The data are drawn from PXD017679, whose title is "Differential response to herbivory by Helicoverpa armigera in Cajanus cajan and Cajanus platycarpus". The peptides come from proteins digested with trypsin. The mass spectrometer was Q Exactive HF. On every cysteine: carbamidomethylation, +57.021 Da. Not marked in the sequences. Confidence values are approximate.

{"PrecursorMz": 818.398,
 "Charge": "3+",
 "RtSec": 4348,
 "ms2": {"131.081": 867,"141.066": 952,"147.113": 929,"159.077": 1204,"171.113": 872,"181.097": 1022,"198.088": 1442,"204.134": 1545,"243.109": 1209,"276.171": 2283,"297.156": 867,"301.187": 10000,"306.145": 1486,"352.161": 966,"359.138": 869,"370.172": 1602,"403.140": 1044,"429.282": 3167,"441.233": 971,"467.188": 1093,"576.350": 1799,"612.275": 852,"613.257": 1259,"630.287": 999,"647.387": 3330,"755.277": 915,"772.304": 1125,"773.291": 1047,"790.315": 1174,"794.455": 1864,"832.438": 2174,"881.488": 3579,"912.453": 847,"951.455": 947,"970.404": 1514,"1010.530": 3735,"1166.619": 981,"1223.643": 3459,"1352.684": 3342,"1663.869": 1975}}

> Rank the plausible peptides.
GTGTANQCPTIEGGVESFAFKPGK 99%

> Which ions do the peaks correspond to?
131.081 a2 | 141.066 b2-H2O | 147.113 y1 | 159.077 b2 | 198.088 b3-H2O | 204.134 y2 | 243.109 NQ internal | 276.171 FK internal | 301.187 y3 | 306.145 SFA internal | 359.138 CPT internal | 370.172 b5-H2O | 403.140 NQC internal | 429.282 y4 | 441.233 PTIE internal | 576.350 y5 | 612.275 b7-H2O | 613.257 b7-NH3 | 630.287 b7 | 647.387 y6 | 772.304 b8-H2O | 773.291 b8-NH3 | 790.315 b8 | 794.455 y7 | 832.438 y16^2 | 881.488 y8 | 912.453 y17^2 | 970.404 b10-H2O | 1010.530 y9 | 1166.619 y11 | 1223.643 y12 | 1352.684 y13 | 1663.869 y16